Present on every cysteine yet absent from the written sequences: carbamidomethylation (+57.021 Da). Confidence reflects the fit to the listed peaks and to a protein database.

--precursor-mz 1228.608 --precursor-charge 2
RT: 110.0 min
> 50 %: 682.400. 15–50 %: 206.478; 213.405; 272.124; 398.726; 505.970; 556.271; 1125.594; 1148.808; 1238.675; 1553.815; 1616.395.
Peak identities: 682.40 is y6 | 1125.59 is y11 | 1238.68 is y12 | 1553.82 is y15 | 272.12 is b3 | 556.27 is b6
Peptide: DGVANVSMEDSLIALSGDHSIIGR
ID confidence: 90%
Modifications: none
Theoretical neutral mass: 2455.2013 Da
Backbone bonds with an ion: 6 of 23
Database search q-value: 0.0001
Observed mass: 2455.201 Da
Stretches of unproven order: D1-V3, A4-V6, S7-E9, D10-L12, A14-D18, H19-R24

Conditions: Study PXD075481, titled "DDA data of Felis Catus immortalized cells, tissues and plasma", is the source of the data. Source organism: Felis catus. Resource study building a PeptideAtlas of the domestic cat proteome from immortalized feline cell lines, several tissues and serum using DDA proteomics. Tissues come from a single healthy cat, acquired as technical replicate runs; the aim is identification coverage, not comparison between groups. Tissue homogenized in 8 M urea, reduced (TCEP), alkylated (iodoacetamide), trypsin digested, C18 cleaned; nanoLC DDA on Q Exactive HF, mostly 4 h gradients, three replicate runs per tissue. Sample details: material: brain tissue; health: healthy. Protease used: trypsin. Spectra were recorded on Q Exactive HF using HCD fragmentation.